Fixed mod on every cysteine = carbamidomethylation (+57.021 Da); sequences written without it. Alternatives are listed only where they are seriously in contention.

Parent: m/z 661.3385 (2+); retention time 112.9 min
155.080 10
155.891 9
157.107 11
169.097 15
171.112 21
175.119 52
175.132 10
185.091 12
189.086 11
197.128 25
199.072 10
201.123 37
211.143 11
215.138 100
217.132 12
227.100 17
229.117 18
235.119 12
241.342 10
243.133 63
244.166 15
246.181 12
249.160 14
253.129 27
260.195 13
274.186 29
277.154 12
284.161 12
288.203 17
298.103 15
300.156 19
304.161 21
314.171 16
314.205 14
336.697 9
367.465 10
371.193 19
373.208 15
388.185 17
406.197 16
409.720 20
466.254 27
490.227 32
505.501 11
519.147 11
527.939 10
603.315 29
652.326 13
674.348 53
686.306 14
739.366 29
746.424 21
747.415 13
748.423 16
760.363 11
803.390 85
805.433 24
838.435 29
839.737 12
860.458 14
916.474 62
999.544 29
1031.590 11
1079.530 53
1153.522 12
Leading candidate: EIYLEALGEER - 99%
Mods: none; Error: +4.8 ppm; Explained intensity: 49%; Cleavages seen: 8 of 10; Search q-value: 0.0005; Source protein: Amidohydrolase 3 domain-containing protein (aq_1412, O67410); Residues: 290-300; Taxon: Aquifex aeolicus; Measured neutral mass: 1320.662 Da; Residues whose order the peaks leave open: E1-I2, G8-E9
Assignments:
157.107 y1-H2O
171.112 internal LG
175.119 y1
215.138 a2
243.133 b2
249.160 internal IY-CO
277.154 internal IY
300.156 internal LGE
304.161 y2
314.171 internal LEA
371.193 internal EALG
388.185 b3-H2O
406.197 b3
490.227 y4
603.315 y5
652.326 precursor-H2O 2+
674.348 y6
803.390 y7
916.474 y8
1079.530 y9

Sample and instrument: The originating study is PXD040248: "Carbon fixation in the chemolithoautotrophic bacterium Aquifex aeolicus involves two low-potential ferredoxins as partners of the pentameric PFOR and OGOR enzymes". The sample was obtained from Aquifex aeolicus. The protein sample was treated with trypsin for digestion. Spectra from Q Exactive, fragmentation method HCD.